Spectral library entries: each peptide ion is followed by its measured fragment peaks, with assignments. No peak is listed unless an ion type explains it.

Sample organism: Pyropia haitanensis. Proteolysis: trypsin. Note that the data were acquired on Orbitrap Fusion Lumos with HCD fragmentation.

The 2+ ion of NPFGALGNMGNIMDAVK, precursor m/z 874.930
147.113 20 y1
184.109 15 a2
195.077 12 b2-NH3
205.097 8 internal-FG
212.103 22 b2
217.135 11 internal-PF-CO
245.131 13 internal-PF
246.181 9 y2
276.134 14 internal-FGA
302.152 20 internal-PFG
317.222 15 y3
318.115 11 internal-MDA
341.163 33 b3-H2O
342.149 47 b3-NH3
359.173 28 b3
373.191 22 internal-PFGA
399.169 45 b4-NH3
416.198 24 b4
432.247 22 y4
459.237 11 a5
470.208 37 b5-NH3
487.233 27 b5
563.290 31 y5
572.324 10 a6
583.298 14 b6-NH3
600.315 9 b6
640.302 7 b7-NH3
676.370 14 y6
754.349 8 b8-NH3
771.364 9 b8
847.438 46 y8
866.413 7 parent-NH3²⁺
902.411 8 b9
978.486 23 y9
1092.521 26 y10
1132.519 10 y11-NH3
1149.544 100 y11
1262.627 52 y12
1333.662 15 y13
1334.673 17 y13 isotope
1373.656 11 y14-NH3
1390.680 57 y14
Probability correct: 99%

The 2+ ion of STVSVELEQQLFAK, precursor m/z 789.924
147.113 30 y1
161.092 28 a2
171.076 30 b2-H2O
189.086 58 b2
218.148 33 y2
270.145 85 b3-H2O
357.178 80 b4-H2O
365.218 52 y3
375.189 25 b4
478.300 30 y4
589.323 31 y5-NH3
606.353 34 y5
734.410 33 y6
863.459 78 y7
976.547 67 y8
1087.584 26 y9-H2O
1105.593 100 y9
1204.644 45 y10
1291.690 76 y11
Probability correct: 99%

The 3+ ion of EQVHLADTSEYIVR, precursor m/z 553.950
175.119 28 y1
185.167 4 internal-IV-CO
189.087 9 internal-TS
199.071 7 internal-DT-H2O
213.160 4 internal-IV
217.081 13 internal-DT
237.136 7 internal-VH
240.097 9 b2-H2O
251.153 5 internal-HL
257.161 9 y2-NH3
274.188 29 y2
387.273 48 y3
437.214 11 internal-HLAD
476.227 22 b4-H2O
494.243 10 b4
550.337 100 y4
589.311 27 b5-H2O
607.312 14 b5
660.348 19 b6-H2O
661.364 19 y5-H2O
679.381 59 y5
748.409 7 y6-H2O
766.412 40 y6
775.377 28 b7-H2O
793.389 14 b7
867.443 8 y7
876.412 11 b8-H2O
963.459 10 b9-H2O
982.476 11 y8
1092.509 9 b10-H2O
Probability correct: 99%

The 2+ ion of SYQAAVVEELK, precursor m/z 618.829
129.102 20 y1-H2O
130.085 17 y1-NH3
136.075 29 Y immonium
147.112 35 y1
223.108 100 a2
251.102 17 b2
260.199 20 y2
500.264 18 y4-H2O
518.285 24 y4
610.318 28 parent-NH3²⁺
716.430 26 y6
787.470 46 y7
858.495 56 y8
969.532 26 y9-NH3
986.555 20 y9
Probability correct: 99%